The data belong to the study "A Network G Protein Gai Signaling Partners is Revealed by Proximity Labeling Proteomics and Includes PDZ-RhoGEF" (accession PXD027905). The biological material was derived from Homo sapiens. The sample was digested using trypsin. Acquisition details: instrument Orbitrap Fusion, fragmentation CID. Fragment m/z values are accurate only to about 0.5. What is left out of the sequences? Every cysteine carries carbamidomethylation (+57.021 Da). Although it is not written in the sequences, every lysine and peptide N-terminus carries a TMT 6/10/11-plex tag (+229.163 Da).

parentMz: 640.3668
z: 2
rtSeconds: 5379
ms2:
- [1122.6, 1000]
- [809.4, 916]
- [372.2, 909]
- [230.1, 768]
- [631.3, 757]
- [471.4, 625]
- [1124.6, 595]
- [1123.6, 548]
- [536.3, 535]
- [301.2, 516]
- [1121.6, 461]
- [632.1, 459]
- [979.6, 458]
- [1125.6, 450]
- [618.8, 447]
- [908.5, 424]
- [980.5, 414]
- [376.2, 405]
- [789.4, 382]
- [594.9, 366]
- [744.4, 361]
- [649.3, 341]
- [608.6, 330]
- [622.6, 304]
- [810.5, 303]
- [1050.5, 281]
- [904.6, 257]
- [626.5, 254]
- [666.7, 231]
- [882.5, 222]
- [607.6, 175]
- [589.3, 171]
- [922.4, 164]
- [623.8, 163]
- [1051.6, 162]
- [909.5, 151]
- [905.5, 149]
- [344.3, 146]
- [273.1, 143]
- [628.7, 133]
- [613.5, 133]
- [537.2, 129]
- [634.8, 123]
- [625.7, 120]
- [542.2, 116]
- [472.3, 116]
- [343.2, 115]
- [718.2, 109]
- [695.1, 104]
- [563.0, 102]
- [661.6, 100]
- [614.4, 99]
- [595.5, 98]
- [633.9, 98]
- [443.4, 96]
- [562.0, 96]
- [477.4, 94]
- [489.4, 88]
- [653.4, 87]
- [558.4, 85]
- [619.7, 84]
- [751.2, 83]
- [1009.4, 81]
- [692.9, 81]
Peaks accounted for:
| m/z | ion |
|---|---|
| 273.1 | a(1) |
| 301.2 | b(1) |
| 344.3 | a(2) |
| 372.2 | b(2) |
| 376.2 | y(1) |
| 443.4 | a(3) |
| 471.4 | b(3) |
| 472.3 | b(3)+i |
| 536.3 | y(2) |
| 537.2 | y(2)+i |
| 649.3 | y(3) |
| 744.4 | b(5) |
| 809.4 | y(4) |
| 810.5 | y(4)+i |
| 908.5 | y(5) |
| 909.5 | y(5)+i |
| 979.6 | y(6) |
Candidates, best first:
* AAVCLCK (99%)
Mods: only the fixed ones; Monoisotopic mass: 1278.7194 Da; Precursor error: -0.3 ppm; Matched intensity: 36%; Bonds covered: 6 of 6; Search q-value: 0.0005; Protein: Protocadherin Fat 1 (FAT1, Q14517); Residues: 3777-3783; Protein's organism: Homo sapiens; Order taken from the database: none